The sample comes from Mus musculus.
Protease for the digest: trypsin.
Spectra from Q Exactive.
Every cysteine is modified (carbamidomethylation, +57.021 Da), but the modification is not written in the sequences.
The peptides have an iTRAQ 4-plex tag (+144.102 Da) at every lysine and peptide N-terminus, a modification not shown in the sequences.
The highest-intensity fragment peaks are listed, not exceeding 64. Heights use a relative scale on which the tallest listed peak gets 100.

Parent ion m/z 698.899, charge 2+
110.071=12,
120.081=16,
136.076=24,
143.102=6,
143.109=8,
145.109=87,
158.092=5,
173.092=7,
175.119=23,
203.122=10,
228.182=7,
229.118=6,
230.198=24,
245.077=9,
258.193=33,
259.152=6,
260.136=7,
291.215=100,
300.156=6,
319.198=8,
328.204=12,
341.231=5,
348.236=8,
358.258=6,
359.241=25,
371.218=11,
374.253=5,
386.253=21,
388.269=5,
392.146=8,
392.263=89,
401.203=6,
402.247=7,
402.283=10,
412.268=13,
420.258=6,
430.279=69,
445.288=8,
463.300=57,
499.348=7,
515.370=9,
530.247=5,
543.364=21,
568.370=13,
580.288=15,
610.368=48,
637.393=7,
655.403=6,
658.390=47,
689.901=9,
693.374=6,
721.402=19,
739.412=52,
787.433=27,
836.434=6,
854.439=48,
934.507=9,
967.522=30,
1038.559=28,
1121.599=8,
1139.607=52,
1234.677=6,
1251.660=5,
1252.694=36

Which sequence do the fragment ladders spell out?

In neutral form, the 2+ precursor at m/z 698.899 has a mass of 1395.783 Da.

Here is the y series, read from the C-terminus and starting from water plus a proton (19.018):
y1 291.215: +272.197 = K(+144.10)
y2 392.263: +101.048 = T
y3 463.300: +71.037 = A
y4 610.368: +147.068 = F
y5 739.412: +129.044 = E
y6 854.439: +115.027 = D
y7 967.522: +113.083 = L/I
y8 1038.559: +71.037 = A
y9 1139.607: +101.048 = T
How far from the last y ion to MH+? 257.18 = L/I with the terminal +144.10

b series, reading in from the N-terminus, initial value a proton (1.007):
b1 258.193: +257.186 = L/I with the terminal +144.10
b2 359.241: +101.048 = T
b3 430.279: +71.038 = A
b4 543.364: +113.085 = L/I
b5 658.390: +115.026 = D
b6 787.433: +129.043 = E
b7 934.507: +147.074 = F
The whole peptide (MH+ - H2O) lies 444.27 above the last b ion, matching an unresolved gap

The peptide comes out as ITALDEFATK, calculated mass 1395.785 Da. Caveat: nothing in these steps tells L from I.

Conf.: 0.99
Fragment annotation:
y1: 291.215
y2: 392.263
y3: 463.300
y4: 610.368
y5: 739.412
y6: 854.439
y7: 967.522
y8: 1038.559
y9: 1139.607
b1: 258.193
b2: 359.241
b3: 430.279
b4: 543.364
b5: 658.390
b6: 787.433
b7: 934.507
y2-H2O: 374.253
y3-H2O: 445.288
y5-H2O: 721.402
y6-H2O: 836.434
y9-H2O: 1121.599
b2-H2O: 341.231
b3-H2O: 412.268
a1: 230.198
a3: 402.283
a4: 515.370
precursor-H2O²⁺: 689.901
internal TA: 173.092
internal LD: 229.118
internal DE: 245.077
internal ALD: 300.156
internal DEF: 392.146
internal TALD: 401.203
Imm-F: 120.081
intact tag: 145.109